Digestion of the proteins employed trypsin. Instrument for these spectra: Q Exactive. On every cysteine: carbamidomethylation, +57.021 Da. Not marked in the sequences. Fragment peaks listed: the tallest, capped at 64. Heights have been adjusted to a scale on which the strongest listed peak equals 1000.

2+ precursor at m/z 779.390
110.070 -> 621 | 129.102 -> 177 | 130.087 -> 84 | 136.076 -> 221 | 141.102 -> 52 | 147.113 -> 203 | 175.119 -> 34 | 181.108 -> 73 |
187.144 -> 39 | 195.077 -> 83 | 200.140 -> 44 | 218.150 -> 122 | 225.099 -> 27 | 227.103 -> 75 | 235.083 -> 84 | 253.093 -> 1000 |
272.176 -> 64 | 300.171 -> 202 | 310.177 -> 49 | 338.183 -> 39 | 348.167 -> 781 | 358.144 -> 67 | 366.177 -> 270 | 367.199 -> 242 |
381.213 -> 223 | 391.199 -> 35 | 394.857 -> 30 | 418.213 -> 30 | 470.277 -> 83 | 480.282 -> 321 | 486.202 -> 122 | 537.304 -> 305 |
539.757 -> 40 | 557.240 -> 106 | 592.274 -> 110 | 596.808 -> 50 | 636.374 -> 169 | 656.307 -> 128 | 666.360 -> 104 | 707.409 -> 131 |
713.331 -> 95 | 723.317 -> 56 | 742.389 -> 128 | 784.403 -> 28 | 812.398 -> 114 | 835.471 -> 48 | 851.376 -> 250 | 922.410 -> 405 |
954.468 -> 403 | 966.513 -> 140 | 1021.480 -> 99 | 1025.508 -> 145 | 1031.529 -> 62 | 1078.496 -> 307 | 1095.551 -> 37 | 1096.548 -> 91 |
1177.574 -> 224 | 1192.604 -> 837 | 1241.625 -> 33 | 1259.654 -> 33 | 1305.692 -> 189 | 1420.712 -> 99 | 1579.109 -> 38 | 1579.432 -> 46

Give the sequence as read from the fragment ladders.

Neutral mass 1556.765 Da (precursor m/z 779.390, 2+).

From a start of water plus a proton (19.018), the y ions read from the C-terminal end:
y1 147.113: +128.095 = K
y2 218.150: +71.037 = A
y3 381.213: +163.063 = Y
y4 480.282: +99.069 = V
y5 537.304: +57.022 = G
y6 636.374: +99.070 = V
y7 707.409: +71.035 = A
y8 835.471: +128.062 = Q
y9 966.513: +131.042 = M
y10 1095.551: +129.038 = E
y11 1192.604: +97.053 = P
y12 1305.692: +113.088 = L/I
y13 1420.712: +115.020 = D
Taking the last y ion from MH+ leaves 137.06 = H

b ions, from the N-terminus, starting at a proton (1.007):
b2 253.093: +252.086 = maybe D + H; order not shown
b3 366.177: +113.084 = L/I
b5 592.274: +226.097 = maybe E + P; order not shown
b6 723.317: +131.043 = M
b7 851.376: +128.059 = Q
b8 922.410: +71.034 = A
b9 1021.480: +99.070 = V
b10 1078.496: +57.016 = G
b11 1177.574: +99.078 = V
Delta mass, final b ion to full peptide (MH+ minus water): 362.19 = unidentified residues

The spectrum is assigned to HDLPEMQAVGVYAK, calculated mass 1556.766 Da. The ladders do not distinguish L from I.

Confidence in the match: 99%
Fragment assignments:
m/z 110.070: imm H
m/z 129.102: y1-H2O
m/z 130.087: y1-NH3
m/z 136.076: imm Y
m/z 147.113: y1
m/z 200.140: y2-H2O
m/z 218.150: y2
m/z 225.099: a2
m/z 227.103: int(PE)
m/z 235.083: b2-H2O
m/z 253.093: b2
m/z 338.183: a3
m/z 348.167: b3-H2O
m/z 358.144: int(PEM)
m/z 366.177: b3
m/z 381.213: y3
m/z 391.199: int(GVYA)
m/z 480.282: y4
m/z 486.202: int(PEMQ)
m/z 537.304: y5
m/z 539.757: b10++
m/z 557.240: int(PEMQA)
m/z 592.274: b5
m/z 596.808: y11++
m/z 636.374: y6
m/z 656.307: int(PEMQAV)
m/z 707.409: y7
m/z 723.317: b6
m/z 835.471: y8
m/z 851.376: b7
m/z 922.410: b8
m/z 966.513: y9
m/z 1021.480: b9
m/z 1078.496: b10
m/z 1095.551: y10
m/z 1177.574: b11
m/z 1192.604: y11
m/z 1305.692: y12
m/z 1420.712: y13
Likely co-fragmented peptide: TDSGTAAPDGLYAYR/2 at m/z 779.36, with y1 175.119, y6 742.389, y8 954.468, y9 1025.508, y10 1096.548